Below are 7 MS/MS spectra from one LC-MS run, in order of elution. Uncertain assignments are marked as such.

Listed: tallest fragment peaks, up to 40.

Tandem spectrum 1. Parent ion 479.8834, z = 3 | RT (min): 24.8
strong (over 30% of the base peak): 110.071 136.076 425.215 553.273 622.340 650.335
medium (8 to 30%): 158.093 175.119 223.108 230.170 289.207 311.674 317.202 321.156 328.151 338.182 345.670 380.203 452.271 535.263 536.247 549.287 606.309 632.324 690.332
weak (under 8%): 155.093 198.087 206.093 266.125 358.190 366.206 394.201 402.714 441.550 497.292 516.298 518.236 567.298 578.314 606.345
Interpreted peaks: 110.071 -> imm(H), 136.076 -> imm(Y), 158.093 -> y1-NH3+, 175.119 -> y1+, 230.170 -> tag ion, 266.125 -> internal HQ, 289.207 -> a1+, 317.202 -> b1+, 321.156 -> y2-NH3+, 338.182 -> y2+, 345.670 -> y5++, 394.201 -> b5-H3PO4++, 425.215 -> y3+, 452.271 -> a2+, 535.263 -> y4-H2O+, 536.247 -> y4-NH3+, 549.287 -> b3-H2O+, 553.273 -> y4+, 567.298 -> b3+, 650.335 -> b4-H3PO4+, 690.332 -> y5+
Top candidate: [TMT6plex]-SYST[Phospho]HQSYR (toss-up, 50%); or [TMT6plex]-SYS[Phospho]THQSYR (toss-up, 45%)

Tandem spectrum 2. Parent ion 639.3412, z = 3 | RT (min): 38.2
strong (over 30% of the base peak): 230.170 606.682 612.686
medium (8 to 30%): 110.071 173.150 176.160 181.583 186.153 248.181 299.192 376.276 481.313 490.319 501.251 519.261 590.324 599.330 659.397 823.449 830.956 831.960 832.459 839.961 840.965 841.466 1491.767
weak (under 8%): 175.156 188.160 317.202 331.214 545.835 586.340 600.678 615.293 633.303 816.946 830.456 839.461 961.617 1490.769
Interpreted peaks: 230.170 -> tag ion, 317.202 -> b1+, 376.276 -> y1+, 481.313 -> y4++, 501.251 -> b3-H3PO4+, 545.835 -> y5++, 606.682 -> precursor-H3PO4+++, 615.293 -> b4-H3PO4+, 659.397 -> y7++, 961.617 -> y4+
Top candidate: [TMT6plex]-SS[Phospho]DNLENNK[TMT6plex]K[TMT6plex] (very likely, 90%); or [TMT6plex]-S[Phospho]SDNLENNK[TMT6plex]K[TMT6plex] (long shot, 10%)
PTMs: a TMT 6/10/11-plex tag on the N-terminus, phosphorylation on S2, a TMT 6/10/11-plex tag on K9 and a TMT 6/10/11-plex tag on K10; Calculated monoisotopic mass: 1915.0021 Da; Backbone bonds with an ion: 5 of 9

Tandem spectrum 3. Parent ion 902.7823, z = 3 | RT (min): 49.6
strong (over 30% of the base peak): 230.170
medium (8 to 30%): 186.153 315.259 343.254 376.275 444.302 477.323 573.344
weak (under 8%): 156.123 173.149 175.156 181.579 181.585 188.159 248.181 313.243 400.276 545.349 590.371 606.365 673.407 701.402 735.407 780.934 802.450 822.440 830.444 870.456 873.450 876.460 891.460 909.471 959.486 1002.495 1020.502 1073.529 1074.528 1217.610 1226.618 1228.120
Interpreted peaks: 230.170 -> tag ion, 315.259 -> a1+, 343.254 -> b1+, 376.275 -> y1+, 444.302 -> b2+, 477.323 -> y2+, 545.349 -> a3+, 573.344 -> b3+, 606.365 -> y3+, 673.407 -> a4+, 701.402 -> b4+, 735.407 -> y4+, 802.450 -> a5+, 822.440 -> y5+, 830.444 -> b5+, 891.460 -> y6-H2O+, 909.471 -> y6+, 959.486 -> b6+, 1020.502 -> y7-H2O+, 1073.529 -> b7+, 1074.528 -> b7+ isotope
Top candidate: [TMT6plex]-LTEQEENGT[Phospho]K[TMT6plex]ESSEETK[TMT6plex] (likely, 75%); or [TMT6plex]-LTEQEENGTK[TMT6plex]ES[Phospho]SEETK[TMT6plex] (long shot, 20%)

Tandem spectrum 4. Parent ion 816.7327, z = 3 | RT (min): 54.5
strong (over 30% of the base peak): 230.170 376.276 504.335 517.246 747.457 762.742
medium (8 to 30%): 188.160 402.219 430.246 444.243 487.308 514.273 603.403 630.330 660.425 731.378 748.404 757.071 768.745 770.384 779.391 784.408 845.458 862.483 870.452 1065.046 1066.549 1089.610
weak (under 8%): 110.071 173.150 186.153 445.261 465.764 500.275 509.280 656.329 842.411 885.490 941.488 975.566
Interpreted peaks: 230.170 -> tag ion, 376.276 -> y1+, 402.219 -> b2+, 444.243 -> b6++, 487.308 -> y2-NH3+, 504.335 -> y2+, 514.273 -> b8-H3PO4++, 517.246 -> b3+, 603.403 -> y3+, 630.330 -> b4+, 660.425 -> y4+, 731.378 -> b5+, 747.457 -> y5+, 845.458 -> y6-NH3+, 862.483 -> y6+, 870.452 -> b6-NH3+, 941.488 -> b7-NH3+, 975.566 -> y7+, 1089.610 -> y8+
Top candidate: [TMT6plex]-GDDITRAS[Phospho]M[Oxidation]SNIDSGVQK[TMT6plex] (very likely, 95%)
PTMs: a TMT 6/10/11-plex tag on the N-terminus, phosphorylation on S8, oxidation on M9 and a TMT 6/10/11-plex tag on K18; Calculated monoisotopic mass: 2447.1769 Da; Backbone bonds with an ion: 13 of 17; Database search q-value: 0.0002

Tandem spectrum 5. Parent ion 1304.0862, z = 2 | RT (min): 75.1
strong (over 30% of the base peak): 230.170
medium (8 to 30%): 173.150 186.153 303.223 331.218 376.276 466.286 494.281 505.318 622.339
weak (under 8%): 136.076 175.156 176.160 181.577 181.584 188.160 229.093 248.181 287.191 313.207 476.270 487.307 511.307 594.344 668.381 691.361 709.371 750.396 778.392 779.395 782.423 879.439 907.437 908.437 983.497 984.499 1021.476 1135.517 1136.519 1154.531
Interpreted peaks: 136.076 -> imm(Y), 229.093 -> internal NN, 230.170 -> tag ion, 303.223 -> a1+, 331.218 -> b1+, 376.276 -> y1+, 466.286 -> a2+, 476.270 -> b2-H2O+, 487.307 -> y2-H2O+, 494.281 -> b2+, 505.318 -> y2+, 594.344 -> a3+, 622.339 -> b3+, 668.381 -> y3+, 691.361 -> b4-H2O+, 709.371 -> b4+, 778.392 -> b5-H3PO4+, 782.423 -> y4+, 879.439 -> y5-NH3+, 907.437 -> b6-H3PO4+, 908.437 -> b6-H3PO4+ isotope, 983.497 -> y6+, 984.499 -> y6+ isotope, 1021.476 -> b7-H3PO4+, 1135.517 -> b8-H3PO4+
Top candidate: [TMT6plex]-TYQSS[Phospho]ENNIYDSNNYEK[TMT6plex] (very likely, 85%); or [TMT6plex]-TYQS[Phospho]SENNIYDSNNYEK[TMT6plex] (long shot, 10%)
PTMs: a TMT 6/10/11-plex tag on the N-terminus, phosphorylation on S5 and a TMT 6/10/11-plex tag on K17; Calculated monoisotopic mass: 2606.1580 Da; Backbone bonds with an ion: 9 of 16

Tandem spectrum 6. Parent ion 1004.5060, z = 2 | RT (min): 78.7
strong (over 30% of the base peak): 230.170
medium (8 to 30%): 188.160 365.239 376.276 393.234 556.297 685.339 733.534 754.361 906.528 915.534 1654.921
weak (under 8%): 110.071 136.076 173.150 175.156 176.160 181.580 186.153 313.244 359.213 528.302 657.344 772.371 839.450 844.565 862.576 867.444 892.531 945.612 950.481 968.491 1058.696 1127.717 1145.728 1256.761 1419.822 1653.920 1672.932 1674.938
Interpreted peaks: 136.076 -> imm(Y), 230.170 -> tag ion, 365.239 -> a1+, 376.276 -> y1+, 393.234 -> b1+, 528.302 -> a2+, 556.297 -> b2+, 657.344 -> a3+, 685.339 -> b3+, 733.534 -> y2+, 754.361 -> b4-H3PO4+, 844.565 -> y3-H2O+, 862.576 -> y3+, 867.444 -> b5-H3PO4+, 945.612 -> y4-H3PO4+, 1058.696 -> y5-H3PO4+
Top candidate: [TMT6plex]-YYES[Phospho]IT[Phospho]EK[TMT6plex]K[TMT6plex] (near certain, 99%)
PTMs: a TMT 6/10/11-plex tag on the N-terminus, phosphorylation on S4, phosphorylation on T6, a TMT 6/10/11-plex tag on K8 and a TMT 6/10/11-plex tag on K9; Calculated monoisotopic mass: 2006.9976 Da; Backbone bonds with an ion: 6 of 8

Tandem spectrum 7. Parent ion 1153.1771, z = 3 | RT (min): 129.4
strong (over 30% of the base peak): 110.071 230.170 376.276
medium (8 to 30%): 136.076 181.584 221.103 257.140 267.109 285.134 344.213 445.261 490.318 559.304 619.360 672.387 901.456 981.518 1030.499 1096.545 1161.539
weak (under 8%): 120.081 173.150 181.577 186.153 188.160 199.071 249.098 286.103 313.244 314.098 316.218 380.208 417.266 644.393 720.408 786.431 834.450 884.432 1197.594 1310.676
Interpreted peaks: 110.071 -> imm(H), 120.081 -> imm(F), 136.076 -> imm(Y), 230.170 -> tag ion, 249.098 -> internal EH-H2O, 257.140 -> internal HF-CO, 267.109 -> internal EH, 285.134 -> internal HF, 316.218 -> a1+, 344.213 -> b1+, 376.276 -> y1+, 417.266 -> a2+, 445.261 -> b2+, 490.318 -> y2+, 559.304 -> b3+, 619.360 -> y3+, 644.393 -> a4+, 672.387 -> b4+, 720.408 -> y4+, 786.431 -> b5+, 834.450 -> y5+, 884.432 -> b6-NH3+, 901.456 -> b6+, 981.518 -> y6+, 1030.499 -> b7+, 1161.539 -> b8+
Top candidate: [TMT6plex]-NTNLNDEMDSEYEHFLT[Phospho]NFNTENK[TMT6plex] (toss-up, 40%); or [TMT6plex]-NTNLNDEMDS[Phospho]EYEHFLTNFNTENK[TMT6plex] (long shot, 35%); or [TMT6plex]-NTNLNDEMDSEY[Phospho]EHFLTNFNTENK[TMT6plex] (long shot, 25%)

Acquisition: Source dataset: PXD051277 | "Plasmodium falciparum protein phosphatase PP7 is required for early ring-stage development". The sample was prepared from Plasmodium falciparum 3D7. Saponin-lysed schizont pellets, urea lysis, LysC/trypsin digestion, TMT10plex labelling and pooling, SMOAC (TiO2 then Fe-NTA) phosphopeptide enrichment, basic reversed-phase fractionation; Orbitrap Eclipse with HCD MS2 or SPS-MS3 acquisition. Proteolysis was carried out with trypsin. Instrument = Orbitrap Eclipse; fragmentation = HCD.